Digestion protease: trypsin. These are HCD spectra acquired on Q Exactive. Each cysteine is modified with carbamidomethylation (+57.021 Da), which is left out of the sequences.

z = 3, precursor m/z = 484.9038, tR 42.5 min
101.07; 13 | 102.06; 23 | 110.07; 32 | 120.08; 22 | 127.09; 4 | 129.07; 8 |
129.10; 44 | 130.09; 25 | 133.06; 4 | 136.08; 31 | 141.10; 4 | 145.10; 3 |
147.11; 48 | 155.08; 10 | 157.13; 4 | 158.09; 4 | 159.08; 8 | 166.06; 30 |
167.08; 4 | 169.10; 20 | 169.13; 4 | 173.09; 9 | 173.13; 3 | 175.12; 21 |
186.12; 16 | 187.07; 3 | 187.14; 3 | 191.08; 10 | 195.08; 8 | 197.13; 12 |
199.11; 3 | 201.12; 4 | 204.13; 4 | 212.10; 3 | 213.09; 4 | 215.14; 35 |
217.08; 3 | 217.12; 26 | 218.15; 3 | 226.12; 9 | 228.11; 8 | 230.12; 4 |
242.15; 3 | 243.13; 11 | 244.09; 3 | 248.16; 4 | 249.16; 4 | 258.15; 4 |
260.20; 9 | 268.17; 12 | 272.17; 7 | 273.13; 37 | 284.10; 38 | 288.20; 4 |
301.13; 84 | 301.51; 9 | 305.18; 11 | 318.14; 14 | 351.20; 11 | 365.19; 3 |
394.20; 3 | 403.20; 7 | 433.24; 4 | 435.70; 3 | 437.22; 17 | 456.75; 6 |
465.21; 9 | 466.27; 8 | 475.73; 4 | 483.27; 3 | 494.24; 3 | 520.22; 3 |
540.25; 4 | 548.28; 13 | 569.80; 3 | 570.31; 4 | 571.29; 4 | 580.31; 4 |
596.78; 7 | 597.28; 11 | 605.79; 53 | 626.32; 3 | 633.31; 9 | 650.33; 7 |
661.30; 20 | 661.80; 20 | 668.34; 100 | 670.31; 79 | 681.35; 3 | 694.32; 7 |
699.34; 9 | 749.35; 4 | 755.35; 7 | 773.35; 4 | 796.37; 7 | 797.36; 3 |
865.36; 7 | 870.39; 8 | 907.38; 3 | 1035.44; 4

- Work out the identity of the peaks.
  y1 +K 147.11 | y2 +T 248.16 | y3 +G 305.18 | y4 +Q 433.24 | y5 +F 580.31 | y6 +T 681.35 | y9²⁺ +REE 548.28 | y10²⁺ +D 605.79 | y11²⁺ +E 670.31 | b2 +LE 243.13 | y1-H2O 129.10 | y1-NH3 130.09 | y10-H2O²⁺ 596.78 | y10-NH3²⁺ 597.28 | y11-H2O²⁺ 661.30 | y11-NH3²⁺ 661.80 | a2 215.14 | imm. Q 101.07 | imm. E 102.06 | imm. F 120.08

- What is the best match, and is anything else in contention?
  - LEDREETFQGTK	secure

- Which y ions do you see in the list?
  y1, y2, y3, y4, y5, y6, y9, y10 and y11.